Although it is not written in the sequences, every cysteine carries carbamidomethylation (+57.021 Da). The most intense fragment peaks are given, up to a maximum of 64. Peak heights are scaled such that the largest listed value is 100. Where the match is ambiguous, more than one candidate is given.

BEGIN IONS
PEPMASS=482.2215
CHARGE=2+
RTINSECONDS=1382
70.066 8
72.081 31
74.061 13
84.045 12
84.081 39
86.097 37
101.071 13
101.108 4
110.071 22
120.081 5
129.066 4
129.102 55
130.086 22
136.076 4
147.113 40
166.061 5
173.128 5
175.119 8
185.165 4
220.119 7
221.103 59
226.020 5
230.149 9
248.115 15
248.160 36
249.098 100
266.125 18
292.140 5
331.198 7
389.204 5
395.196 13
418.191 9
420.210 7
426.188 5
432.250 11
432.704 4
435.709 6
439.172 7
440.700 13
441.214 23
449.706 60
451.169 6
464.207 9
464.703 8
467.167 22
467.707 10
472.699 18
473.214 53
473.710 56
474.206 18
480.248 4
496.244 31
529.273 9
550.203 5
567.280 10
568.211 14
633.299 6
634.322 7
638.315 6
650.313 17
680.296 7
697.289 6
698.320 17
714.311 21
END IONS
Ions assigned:
147.113  y1 +K
248.160  y2 +T
395.196  y3 +M[+15.9949]
496.244  y4 +T
698.320  y5 +W[+15.9949]
418.191  y6++ +H
266.125  b2 +QH
129.102  y1-H2O
130.086  y1-NH3
230.149  y2-H2O
331.198  y3-CH4SO
634.322  y5-CH4SO
248.115  b2-H2O
249.098  b2-NH3
451.169  b3-NH3
101.071  a1
473.214  prec-H2O++
473.710  prec-NH3++
74.061  imm. T
84.045  imm. Q-NH3
84.081  imm. K-NH3
101.108  imm. K
110.071  imm. H
Call: QHW[+15.9949]TM[+15.9949]TK
Confidence in the match: fairly high, 90%
Mods: oxidation on W3 and oxidation on M5
Precursor mass error: +0.5 ppm
Explained intensity: 53%
Bonds covered: 6 of 6
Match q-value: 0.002
Protein match: Transcription intermediary factor 1-beta (TRIM28, Q13263)
Location: 331-337
Organism: Homo sapiens
Measured neutral mass: 962.428 Da
Order taken from the database: none

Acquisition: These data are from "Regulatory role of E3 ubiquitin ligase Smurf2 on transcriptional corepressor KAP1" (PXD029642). Sampled organism(s): Homo sapiens. The sample: strain: HEK293T; material: cells; genotype: FLAG-KAP1 overexpression. The protease here was trypsin. Recorded with HCD fragmentation (instrument: Q Exactive).